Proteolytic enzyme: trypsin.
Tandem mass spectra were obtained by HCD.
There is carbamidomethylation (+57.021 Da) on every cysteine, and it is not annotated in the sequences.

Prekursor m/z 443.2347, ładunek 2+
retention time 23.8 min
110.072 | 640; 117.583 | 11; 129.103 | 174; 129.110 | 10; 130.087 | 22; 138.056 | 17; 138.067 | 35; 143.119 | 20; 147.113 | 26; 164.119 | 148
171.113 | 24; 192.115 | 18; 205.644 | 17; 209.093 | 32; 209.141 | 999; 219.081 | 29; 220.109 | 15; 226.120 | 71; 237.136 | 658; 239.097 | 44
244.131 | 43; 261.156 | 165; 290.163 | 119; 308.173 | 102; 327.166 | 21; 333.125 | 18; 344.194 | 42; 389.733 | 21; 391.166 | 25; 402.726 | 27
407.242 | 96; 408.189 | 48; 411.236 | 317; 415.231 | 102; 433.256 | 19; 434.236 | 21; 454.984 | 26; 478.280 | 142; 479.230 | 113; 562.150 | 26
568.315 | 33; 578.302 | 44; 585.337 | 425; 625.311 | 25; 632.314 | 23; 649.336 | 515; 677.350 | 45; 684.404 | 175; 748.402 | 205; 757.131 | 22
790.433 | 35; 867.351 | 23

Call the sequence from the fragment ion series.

The precursor ion at m/z 443.2347 carries charge 2+, so its neutral mass is 884.455 Da.

Reading from the C-terminal end, the y series starts at water plus a proton (19.018):
y1 147.113: +128.095 = K
y2 261.156: +114.043 = N
y3 408.189: +147.033 = M(+15.99)
y4 479.230: +71.041 = A
y5 578.302: +99.072 = V
y6 649.336: +71.034 = A
y7 748.402: +99.066 = V
Mass difference, last y ion to MH+: 137.06 = H

b series, read from the N-terminus, beginning at a proton (1.007):
b2 237.136: +236.129 = a gap, perhaps H + V
b3 308.173: +71.037 = A
b4 407.242: +99.069 = V
b5 478.280: +71.038 = A
b6 625.311: +147.031 = M(+15.99)
MH+ - H2O - last b ion: 242.14 = a gap, perhaps E + L/I, or K + N

The peptide comes out as HVAVAM(ox)NK, calculated mass 884.454 Da.

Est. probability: 99%
Fragment assignments:
110.072  H immonium
129.103  y1-H2O
130.087  y1-NH3
143.119  VA-CO internal
147.113  y1
171.113  VA internal
209.141  a2
219.081  AM(ox) internal
237.136  b2
244.131  y2-NH3
261.156  y2
290.163  b3-H2O
308.173  b3
333.125  AM(ox)N internal
344.194  y3-CH4SO
391.166  y3-NH3
407.242  b4
408.189  y3
411.236  parent-CH4SO++
415.231  y4-CH4SO
434.236  parent-H2O++
478.280  b5
479.230  y4
578.302  y5
585.337  y6-CH4SO
625.311  b6
632.314  y6-NH3
649.336  y6
684.404  y7-CH4SO
748.402  y7